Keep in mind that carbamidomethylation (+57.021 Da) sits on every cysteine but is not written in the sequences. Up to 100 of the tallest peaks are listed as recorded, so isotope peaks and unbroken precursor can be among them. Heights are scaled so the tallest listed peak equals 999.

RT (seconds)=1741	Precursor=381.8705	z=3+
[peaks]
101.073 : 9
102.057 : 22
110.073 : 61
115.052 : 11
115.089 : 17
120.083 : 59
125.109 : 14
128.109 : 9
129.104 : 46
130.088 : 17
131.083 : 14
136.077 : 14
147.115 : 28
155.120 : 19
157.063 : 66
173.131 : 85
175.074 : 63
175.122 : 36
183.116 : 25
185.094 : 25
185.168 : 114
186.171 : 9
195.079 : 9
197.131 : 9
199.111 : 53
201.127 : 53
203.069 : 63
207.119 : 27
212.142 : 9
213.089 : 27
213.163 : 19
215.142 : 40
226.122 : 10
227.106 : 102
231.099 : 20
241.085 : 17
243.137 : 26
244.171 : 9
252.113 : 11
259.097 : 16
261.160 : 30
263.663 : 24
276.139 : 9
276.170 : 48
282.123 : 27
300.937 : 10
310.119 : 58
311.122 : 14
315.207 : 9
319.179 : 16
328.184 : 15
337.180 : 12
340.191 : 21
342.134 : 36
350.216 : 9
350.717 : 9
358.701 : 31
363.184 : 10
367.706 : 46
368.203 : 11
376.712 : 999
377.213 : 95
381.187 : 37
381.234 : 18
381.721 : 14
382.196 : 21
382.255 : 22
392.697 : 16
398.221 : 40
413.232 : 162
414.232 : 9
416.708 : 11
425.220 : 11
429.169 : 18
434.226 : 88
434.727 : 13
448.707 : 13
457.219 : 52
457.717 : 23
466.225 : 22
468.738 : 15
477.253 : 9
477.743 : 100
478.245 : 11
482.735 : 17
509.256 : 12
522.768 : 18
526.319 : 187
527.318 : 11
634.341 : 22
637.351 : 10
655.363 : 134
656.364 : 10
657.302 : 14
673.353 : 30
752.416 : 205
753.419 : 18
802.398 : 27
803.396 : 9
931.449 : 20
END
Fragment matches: 147.115: y1 +K | 261.160: y2 +N | 131.083: y2++ | 398.221: y3 +H | 673.353: y5 +FQ | 337.180: y5++ | 802.398: y6 +E | 931.449: y7 +E | 466.225: y7++ | 522.768: y8++ +I | 213.163: b2 +VI | 129.104: y1-H2O | 130.088: y1-NH3 | 509.256: y4-NH3 | 392.697: y6-H2O++ | 457.219: y7-H2O++ | 185.168: a2 | 101.073: Imm-Q | 102.057: Imm-E | 110.073: Imm-H | 120.083: Imm-F | 186.171: a2 iso1 | 457.717: y7-H2O++ iso1 | 803.396: y6 iso1
Top hit: VIEEFQHNK
How sure: good, 90%
Next best: none found
Mods: none
Theoretical neutral mass: 1142.5720 Da
Mass error: +15.4 ppm
Explained intensity: 17%
Cleavages seen: 7 of 8
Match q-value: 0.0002

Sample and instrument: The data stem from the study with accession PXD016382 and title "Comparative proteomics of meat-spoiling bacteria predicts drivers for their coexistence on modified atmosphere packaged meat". Sample details: material: bacterial cells; medium: meat simulation medium; time: exponential growth phase. The peptides come from proteins digested with trypsin. Acquisition: HCD on Q Exactive HF-X.